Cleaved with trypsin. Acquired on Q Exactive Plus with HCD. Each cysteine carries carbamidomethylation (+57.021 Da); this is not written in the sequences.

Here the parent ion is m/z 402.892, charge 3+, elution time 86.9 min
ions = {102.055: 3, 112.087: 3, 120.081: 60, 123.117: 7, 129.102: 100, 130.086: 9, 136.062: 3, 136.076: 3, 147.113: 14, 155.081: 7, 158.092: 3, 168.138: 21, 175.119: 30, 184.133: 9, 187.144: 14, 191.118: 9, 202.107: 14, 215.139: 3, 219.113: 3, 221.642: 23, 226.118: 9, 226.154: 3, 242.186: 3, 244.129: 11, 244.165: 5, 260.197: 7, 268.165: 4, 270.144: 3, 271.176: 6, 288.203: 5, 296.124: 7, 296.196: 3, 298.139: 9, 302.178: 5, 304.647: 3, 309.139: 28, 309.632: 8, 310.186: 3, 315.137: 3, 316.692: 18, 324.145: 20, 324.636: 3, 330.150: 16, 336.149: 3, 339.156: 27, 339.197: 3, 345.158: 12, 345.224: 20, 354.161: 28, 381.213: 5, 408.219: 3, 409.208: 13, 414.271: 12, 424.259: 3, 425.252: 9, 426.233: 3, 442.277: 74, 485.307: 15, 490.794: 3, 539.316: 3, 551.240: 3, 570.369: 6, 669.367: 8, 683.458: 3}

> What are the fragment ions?
- 175.119: y1
- 288.203: y2
- 345.224: y3
- 442.277: y4
- 221.642: y4^2
- 570.369: y5
- 683.458: y6
- 244.129: b2
- 158.092: y1-NH3
- 271.176: y2-NH3
- 425.252: y4-NH3
- 490.794: y9-H3PO4^2
- 226.118: b2-H2O
- 426.233: b4-H3PO4
- 539.316: b5-H3PO4
- 268.165: internal-PGL
- 112.087: imm R-NH3

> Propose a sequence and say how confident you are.
KDS[Phospho]LLKPGLR - 0.99

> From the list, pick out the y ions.
y1, y2, y3, y4, y5 and y6.

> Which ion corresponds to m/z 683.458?
Peak m/z 683.458 -> y6: the last 6 residues (LKPGLR), charge 1+.

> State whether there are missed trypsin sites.
1 skipped, after K1.